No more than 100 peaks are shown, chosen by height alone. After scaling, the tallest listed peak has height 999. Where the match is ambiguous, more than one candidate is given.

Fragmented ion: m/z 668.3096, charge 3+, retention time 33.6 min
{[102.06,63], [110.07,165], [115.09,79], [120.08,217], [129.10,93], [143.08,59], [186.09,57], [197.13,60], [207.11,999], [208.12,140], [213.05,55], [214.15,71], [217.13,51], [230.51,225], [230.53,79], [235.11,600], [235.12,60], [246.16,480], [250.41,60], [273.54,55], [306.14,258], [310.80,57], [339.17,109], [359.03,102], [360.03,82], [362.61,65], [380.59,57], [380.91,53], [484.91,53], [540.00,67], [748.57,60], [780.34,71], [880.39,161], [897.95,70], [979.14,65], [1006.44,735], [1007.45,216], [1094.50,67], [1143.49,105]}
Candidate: SFAANGIQAHPESSTGSDAR - 90%
Mods: none | Formula: C82H127N27O32 | Theoretical neutral mass: 2001.9140 Da | Matched intensity: 70% | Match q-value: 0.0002 | Protein: Deoxynucleotidyltransferase terminal-interacting protein 2 (DNTTIP2, Q5QJE6) | Organism: Homo sapiens | Precursor neutral mass: 2001.907 Da
Explained peaks: 246.16: y2+, 780.34: y8+, 1006.44: y10+, 1143.49: y11+, 235.11: b2+, 306.14: b3+, 207.11: a2+, 115.09: int(AA-CO), 143.08: int(AA), 186.09: int(AN), 235.12: int(HP), 102.06: Imm-E, 110.07: Imm-H, 120.08: Imm-F, 208.12: a2+ iso1, 1007.45: y10+ iso1

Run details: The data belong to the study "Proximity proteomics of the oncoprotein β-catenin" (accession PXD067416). Taxon: Homo sapiens. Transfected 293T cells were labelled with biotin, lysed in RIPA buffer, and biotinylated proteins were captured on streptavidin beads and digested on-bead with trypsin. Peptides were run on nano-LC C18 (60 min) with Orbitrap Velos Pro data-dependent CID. Recorded for this sample: strain: HEK293T; material: cells, streptavidin pull-down of biotinylated proteins; treatment: biotin; dose: 500 µM biotin; time: 3 h biotin labelling; medium: DMEM with 10% fetal bovine serum. Digestion enzyme: trypsin. Measured on LTQ Orbitrap Velos (HCD).